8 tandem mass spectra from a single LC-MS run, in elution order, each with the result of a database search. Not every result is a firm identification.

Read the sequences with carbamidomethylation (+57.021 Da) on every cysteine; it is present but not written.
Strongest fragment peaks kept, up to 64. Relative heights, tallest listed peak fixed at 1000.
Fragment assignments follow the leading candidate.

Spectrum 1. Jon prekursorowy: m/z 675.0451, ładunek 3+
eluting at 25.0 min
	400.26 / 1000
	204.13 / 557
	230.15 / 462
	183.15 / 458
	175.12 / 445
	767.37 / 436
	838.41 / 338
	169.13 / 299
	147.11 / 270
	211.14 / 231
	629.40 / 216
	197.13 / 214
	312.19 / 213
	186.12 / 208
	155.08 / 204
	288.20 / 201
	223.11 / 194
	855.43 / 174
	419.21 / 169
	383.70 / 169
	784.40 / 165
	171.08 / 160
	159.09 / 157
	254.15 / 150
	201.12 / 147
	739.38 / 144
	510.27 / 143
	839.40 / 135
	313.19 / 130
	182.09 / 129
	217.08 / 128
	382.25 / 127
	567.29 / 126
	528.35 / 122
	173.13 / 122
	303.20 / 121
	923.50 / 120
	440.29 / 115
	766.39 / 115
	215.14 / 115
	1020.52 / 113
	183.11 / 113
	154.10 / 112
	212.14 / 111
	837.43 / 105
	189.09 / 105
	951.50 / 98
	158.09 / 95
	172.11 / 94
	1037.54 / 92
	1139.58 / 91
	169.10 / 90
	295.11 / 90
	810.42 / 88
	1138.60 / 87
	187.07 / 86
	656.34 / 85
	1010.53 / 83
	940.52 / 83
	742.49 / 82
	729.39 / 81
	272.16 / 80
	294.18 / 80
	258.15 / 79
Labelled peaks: 400.26 y4; 204.13 y2; 230.15 internal TK; 183.15 internal PL-CO; 767.37 b7-NH3; 838.41 b8-NH3; 169.13 internal PV-CO; 147.11 y1; 211.14 internal PL; 629.40 y6; 197.13 internal PV; 312.19 internal PLT; 186.12 y2-H2O; 855.43 b8; 419.21 b8-H2O++; 383.70 b7-H2O++; 784.40 b7; 254.15 internal PVG; 201.12 internal LS; 313.19 b3; 182.09 b2-H2O; 217.08 internal SE; 382.25 y4-H2O; 567.29 b5-NH3; 528.35 y5; 173.13 internal LS-CO; 303.20 y3; 440.29 internal PLTK; 766.39 b7-H2O; 215.14 internal LT; 183.11 internal LS-H2O; 212.14 internal TK-H2O; 837.43 b8-H2O; 189.09 internal SE-CO; 951.50 b9-NH3; 172.11 a2; 1037.54 b10-H2O; 742.49 y7; 272.16 internal ALS; 294.18 internal PLT-H2O
Leading candidate: QALDRAEALSEPLTKPVGK
Match confidence: very strong, 99%
Calculated monoisotopic mass: 2022.1110 Da
Precursor mass error: +1.2 ppm
Bond coverage: 10 of 18

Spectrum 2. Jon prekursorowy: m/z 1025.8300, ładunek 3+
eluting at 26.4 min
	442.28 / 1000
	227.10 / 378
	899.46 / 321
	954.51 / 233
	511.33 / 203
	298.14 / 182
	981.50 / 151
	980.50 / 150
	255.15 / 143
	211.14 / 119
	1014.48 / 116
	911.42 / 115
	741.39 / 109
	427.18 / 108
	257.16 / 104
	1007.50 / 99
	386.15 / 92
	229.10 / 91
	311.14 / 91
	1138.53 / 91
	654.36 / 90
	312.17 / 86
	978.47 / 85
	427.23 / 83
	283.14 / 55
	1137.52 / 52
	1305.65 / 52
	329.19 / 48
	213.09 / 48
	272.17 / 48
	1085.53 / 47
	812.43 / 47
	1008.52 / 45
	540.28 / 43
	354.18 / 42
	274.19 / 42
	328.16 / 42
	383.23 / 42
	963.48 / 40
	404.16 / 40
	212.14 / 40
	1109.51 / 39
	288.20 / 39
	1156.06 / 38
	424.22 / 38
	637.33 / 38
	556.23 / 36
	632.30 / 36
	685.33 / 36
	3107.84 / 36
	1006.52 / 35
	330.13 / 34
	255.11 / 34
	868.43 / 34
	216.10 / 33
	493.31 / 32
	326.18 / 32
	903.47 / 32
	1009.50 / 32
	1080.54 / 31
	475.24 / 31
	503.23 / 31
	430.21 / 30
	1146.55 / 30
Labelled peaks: 442.28 y4; 899.46 y9; 298.14 internal PEA; 255.15 y2-NH3; 211.14 b2; 1014.48 y10; 741.39 y7; 427.18 internal PEAE; 654.36 y6; 312.17 y3-NH3; 329.19 y3; 272.17 y2; 1085.53 y11; 812.43 y8; 540.28 y5-NH3; 556.23 internal PEAEE; 330.13 internal EAE; 1146.55 y23-NH3++
Leading candidate: PIPEAEEAQRPEPVGTSSNADSASPDLGPR selected as M+1
Match confidence: strong, 90%
Calculated monoisotopic mass: 3073.4588 Da
Bond coverage: 10 of 29

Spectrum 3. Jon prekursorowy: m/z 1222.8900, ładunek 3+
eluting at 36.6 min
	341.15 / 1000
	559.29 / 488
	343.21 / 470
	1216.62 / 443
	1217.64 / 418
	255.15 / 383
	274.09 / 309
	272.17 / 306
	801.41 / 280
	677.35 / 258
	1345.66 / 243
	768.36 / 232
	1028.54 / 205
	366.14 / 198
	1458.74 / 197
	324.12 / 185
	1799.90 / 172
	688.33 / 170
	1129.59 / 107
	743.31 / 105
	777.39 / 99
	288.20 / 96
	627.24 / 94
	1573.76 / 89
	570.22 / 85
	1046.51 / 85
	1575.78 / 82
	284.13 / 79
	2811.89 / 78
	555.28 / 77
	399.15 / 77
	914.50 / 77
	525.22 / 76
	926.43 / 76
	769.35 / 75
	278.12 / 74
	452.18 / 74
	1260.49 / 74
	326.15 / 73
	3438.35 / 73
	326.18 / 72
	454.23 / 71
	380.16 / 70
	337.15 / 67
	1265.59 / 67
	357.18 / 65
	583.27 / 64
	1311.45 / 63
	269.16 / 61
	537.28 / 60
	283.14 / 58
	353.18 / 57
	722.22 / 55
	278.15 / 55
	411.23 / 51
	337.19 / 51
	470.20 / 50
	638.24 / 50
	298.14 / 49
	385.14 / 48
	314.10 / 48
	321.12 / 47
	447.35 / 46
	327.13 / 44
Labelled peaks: 559.29 y5; 343.21 y3; 1216.62 y11; 255.15 y2-NH3; 272.17 y2; 801.41 y7; 1345.66 y12; 1028.54 y9; 366.14 b5-NH3; 1458.74 y13; 1799.90 y16; 688.33 y6; 1129.59 y10; 627.24 b7; 1573.76 y14; 570.22 internal PGGNED; 399.15 internal EDGP; 914.50 y8; 326.15 internal PGGN; 326.18 y3-NH3; 1265.59 b13; 283.14 internal GPQ; 411.23 internal GPQK
Leading candidate: GPGGNEDGPQKLDSEADAEPQ(+0.98)DLESTNLLESEAPR
Match confidence: strong, 85%
Alternatives: GPGGNEDGPQKLDSEADAEPQDLESTNLLESEAPR selected as M+1, very weak, 5%
Calculated monoisotopic mass: 3665.6453 Da
Precursor mass error: +0.8 ppm
Bond coverage: 15 of 34

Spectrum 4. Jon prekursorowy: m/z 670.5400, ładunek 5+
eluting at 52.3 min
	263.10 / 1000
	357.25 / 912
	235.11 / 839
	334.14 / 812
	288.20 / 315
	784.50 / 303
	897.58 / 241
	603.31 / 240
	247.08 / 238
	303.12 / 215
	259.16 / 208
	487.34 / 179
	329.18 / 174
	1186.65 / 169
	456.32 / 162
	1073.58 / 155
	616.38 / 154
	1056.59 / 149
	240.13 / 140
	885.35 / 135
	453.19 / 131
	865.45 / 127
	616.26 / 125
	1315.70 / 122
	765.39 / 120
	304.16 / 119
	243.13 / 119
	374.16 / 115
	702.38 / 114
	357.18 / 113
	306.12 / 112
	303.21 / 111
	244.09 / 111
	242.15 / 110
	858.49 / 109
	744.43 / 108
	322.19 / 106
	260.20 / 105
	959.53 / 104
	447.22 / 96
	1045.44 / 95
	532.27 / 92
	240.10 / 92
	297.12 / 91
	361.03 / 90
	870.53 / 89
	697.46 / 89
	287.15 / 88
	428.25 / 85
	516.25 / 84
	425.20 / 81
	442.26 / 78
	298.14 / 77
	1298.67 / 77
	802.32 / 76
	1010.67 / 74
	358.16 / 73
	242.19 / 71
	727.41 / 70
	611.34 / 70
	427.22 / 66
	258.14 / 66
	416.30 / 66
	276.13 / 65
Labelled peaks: 247.08 b2; 487.34 y4; 1186.65 y10; 1073.58 y9; 616.38 y5; 1315.70 y11; 303.21 y2; 858.49 y7; 744.43 y6; 959.53 y8; 1298.67 y11-NH3; 727.41 y6-NH3; 416.30 y3
Leading candidate: DMIDLEAN(+0.98)FEKIENELKEINTNQEALKR
Match confidence: weak, 45%
Alternatives: DMIDLEANFEKIEN(+0.98)ELKEINTNQEALKR, weak, 40%; DMIDLEANFEKIENELKEINTNQEALKR selected as M+1, very weak, 5%

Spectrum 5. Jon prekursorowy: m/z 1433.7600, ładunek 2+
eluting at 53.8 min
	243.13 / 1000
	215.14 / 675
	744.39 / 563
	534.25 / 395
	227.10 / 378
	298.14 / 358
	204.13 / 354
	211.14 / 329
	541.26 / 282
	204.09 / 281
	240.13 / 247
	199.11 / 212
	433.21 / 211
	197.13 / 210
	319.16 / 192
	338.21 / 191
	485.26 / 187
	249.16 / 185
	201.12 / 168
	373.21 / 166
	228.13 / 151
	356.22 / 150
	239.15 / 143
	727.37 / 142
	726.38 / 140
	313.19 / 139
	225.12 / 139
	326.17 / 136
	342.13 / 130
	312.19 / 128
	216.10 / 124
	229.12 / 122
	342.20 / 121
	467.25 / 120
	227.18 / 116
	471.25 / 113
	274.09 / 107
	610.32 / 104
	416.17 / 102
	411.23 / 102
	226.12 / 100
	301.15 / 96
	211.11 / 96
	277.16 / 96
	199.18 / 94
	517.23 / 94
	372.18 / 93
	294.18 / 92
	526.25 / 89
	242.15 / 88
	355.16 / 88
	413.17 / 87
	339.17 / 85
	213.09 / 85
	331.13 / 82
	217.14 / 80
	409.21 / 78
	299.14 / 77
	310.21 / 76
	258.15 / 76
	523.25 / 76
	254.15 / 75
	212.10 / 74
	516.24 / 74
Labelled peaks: 243.13 b2; 215.14 a2; 744.39 y7; 534.25 y5; 227.10 internal PE; 298.14 internal PEA; 204.13 y2; 211.14 internal IP; 541.26 internal PLTND; 199.11 internal PE-CO; 433.21 y4; 319.16 y3; 338.21 b3-H2O; 485.26 b4; 201.12 internal LS; 228.13 internal VQ; 356.22 b3; 727.37 y7-NH3; 726.38 y7-H2O; 225.12 b2-H2O; 312.19 internal PLT; 216.10 internal TN; 229.12 internal EV; 342.20 internal IEV; 467.25 b4-H2O; 227.18 internal II; 416.17 y4-NH3; 411.23 internal PEAL; 301.15 y3-H2O; 211.11 internal EV-H2O; 199.18 internal II-CO; 517.23 y5-NH3; 294.18 internal PLT-H2O; 413.17 internal DPEA; 213.09 internal DP; 331.13 internal TND; 516.24 y5-H2O
Leading candidate: EIIEVQKDPEALAQ(+0.98)LMLSIPLTNDGK
Match confidence: weak, 60%
Alternatives: EIIEVQ(+0.98)KDPEALAQLMLSIPLTNDGK, very weak, 25%; EIIEVQKDPEALAQLMLSIPLTNDGK selected as M+1, very weak, 5%

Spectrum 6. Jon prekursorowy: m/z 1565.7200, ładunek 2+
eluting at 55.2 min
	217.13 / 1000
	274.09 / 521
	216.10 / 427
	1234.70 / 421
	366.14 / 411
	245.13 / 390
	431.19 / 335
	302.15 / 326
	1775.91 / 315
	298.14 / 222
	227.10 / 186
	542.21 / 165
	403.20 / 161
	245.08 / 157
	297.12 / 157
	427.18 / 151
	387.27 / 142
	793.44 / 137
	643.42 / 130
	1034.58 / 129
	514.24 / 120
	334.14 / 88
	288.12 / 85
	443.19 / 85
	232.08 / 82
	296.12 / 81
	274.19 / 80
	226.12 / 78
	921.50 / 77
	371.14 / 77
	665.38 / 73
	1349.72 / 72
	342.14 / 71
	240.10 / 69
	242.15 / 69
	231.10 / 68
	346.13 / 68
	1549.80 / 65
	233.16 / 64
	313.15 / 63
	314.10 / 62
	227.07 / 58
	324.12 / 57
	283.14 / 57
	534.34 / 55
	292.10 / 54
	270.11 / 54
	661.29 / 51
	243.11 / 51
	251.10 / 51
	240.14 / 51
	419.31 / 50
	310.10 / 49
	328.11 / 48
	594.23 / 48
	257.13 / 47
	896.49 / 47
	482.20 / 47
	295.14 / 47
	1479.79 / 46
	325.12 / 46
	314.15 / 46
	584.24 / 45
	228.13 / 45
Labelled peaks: 216.10 b2; 1234.70 y10; 431.19 internal PFGE; 302.15 internal PFG; 1775.91 y15; 298.14 internal PEA; 542.21 internal PEAED; 427.18 internal PEAE; 387.27 y3; 793.44 y6; 1034.58 y8; 334.14 internal FGE; 288.12 internal GET; 443.19 b4-NH3; 296.12 b3-NH3; 274.19 y2; 921.50 y7; 665.38 y5; 1349.72 y11; 1549.80 y13; 313.15 b3; 534.34 y4; 270.11 internal GET-H2O; 661.29 internal PFGETE; 295.14 b3-H2O
Leading candidate: TNPFGETEDESFPEAEDSLLQQMFIVR selected as M+1
Match confidence: moderate, 70%
Alternatives: TN(+0.98)PFGETEDESFPEAEDSLLQQMFIVR, very weak, 20%

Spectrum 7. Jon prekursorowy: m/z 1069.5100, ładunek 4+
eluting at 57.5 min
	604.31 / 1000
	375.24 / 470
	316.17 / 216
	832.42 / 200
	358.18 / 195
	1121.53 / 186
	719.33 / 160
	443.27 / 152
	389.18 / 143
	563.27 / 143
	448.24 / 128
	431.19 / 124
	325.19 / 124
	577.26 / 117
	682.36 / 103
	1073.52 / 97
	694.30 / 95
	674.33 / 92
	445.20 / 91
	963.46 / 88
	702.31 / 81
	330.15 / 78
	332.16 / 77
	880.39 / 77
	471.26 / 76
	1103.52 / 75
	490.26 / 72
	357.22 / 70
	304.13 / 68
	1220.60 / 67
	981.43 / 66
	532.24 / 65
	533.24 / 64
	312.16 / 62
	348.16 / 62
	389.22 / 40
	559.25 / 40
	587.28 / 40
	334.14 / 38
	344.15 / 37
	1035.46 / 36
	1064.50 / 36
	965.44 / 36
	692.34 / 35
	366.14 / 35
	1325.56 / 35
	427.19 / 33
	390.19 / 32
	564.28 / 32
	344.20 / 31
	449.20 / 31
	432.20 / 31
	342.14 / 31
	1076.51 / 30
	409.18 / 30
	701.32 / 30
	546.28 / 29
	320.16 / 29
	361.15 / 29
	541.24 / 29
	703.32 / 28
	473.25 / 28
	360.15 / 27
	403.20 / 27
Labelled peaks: 604.31 y6; 375.24 y3; 832.42 y8; 1121.53 y11; 719.33 y7; 389.18 internal QPY; 577.26 internal PSYTQ; 963.46 y9; 702.31 y7-NH3; 330.15 internal PSY-H2O; 1103.52 y11-H2O; 490.26 y4; 357.22 y3-H2O; 1220.60 y12; 533.24 internal PYQGS; 348.16 internal PSY; 389.22 internal LFQ; 587.28 y6-NH3; 1064.50 y10; 692.34 y13++; 449.20 internal TPSY; 701.32 y7-H2O; 320.16 internal YVG; 360.15 internal QGSS; 403.20 internal GTML
Leading candidate: (+43.01)-MALFQTPSYTQPYQGSSVTLSTEAFLYVGTMLDGGDLSR
Match confidence: strong, 90%
Calculated monoisotopic mass: 4274.0188 Da
Precursor mass error: -1.8 ppm
Bond coverage: 10 of 38

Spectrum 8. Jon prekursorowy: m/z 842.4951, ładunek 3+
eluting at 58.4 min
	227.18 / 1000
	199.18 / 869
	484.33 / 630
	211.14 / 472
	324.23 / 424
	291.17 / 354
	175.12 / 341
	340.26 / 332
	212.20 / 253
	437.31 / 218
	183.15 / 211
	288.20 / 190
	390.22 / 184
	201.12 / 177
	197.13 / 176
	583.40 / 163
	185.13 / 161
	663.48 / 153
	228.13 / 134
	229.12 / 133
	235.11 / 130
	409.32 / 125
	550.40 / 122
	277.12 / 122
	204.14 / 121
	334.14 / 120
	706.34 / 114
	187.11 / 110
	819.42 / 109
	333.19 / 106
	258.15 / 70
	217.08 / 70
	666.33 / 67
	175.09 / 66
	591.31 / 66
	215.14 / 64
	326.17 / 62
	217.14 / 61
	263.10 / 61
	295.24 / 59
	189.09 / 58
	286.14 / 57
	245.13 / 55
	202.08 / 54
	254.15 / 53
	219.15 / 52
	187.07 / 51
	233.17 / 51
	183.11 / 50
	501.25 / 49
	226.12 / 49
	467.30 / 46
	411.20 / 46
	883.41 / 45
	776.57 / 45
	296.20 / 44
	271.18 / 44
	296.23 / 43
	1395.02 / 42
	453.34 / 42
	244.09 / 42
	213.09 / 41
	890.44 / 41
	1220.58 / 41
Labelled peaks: 227.18 b2; 199.18 a2; 324.23 internal ILP; 291.17 y3; 340.26 b3; 437.31 internal IILP; 663.48 b6; 228.13 internal GVA; 550.40 b5; 204.14 y2; 706.34 y7; 187.11 y2-NH3; 819.42 y8; 258.15 internal TGV; 591.31 y6; 776.57 b7; 453.34 b4
Leading candidate: LIILPLIISSMITGVAALDSNVSGK
Match confidence: very strong, 99%
Calculated monoisotopic mass: 2524.4550 Da
Precursor mass error: +3.4 ppm
Bond coverage: 11 of 24

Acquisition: The sample material stems from Homo sapiens. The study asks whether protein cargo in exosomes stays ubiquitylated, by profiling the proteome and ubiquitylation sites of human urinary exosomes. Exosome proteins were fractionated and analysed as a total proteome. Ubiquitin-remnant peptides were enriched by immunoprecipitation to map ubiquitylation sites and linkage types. Sample conditions: material: urinary exosomes. The peptides result from digestion with trypsin. Precursor fragmentation: HCD.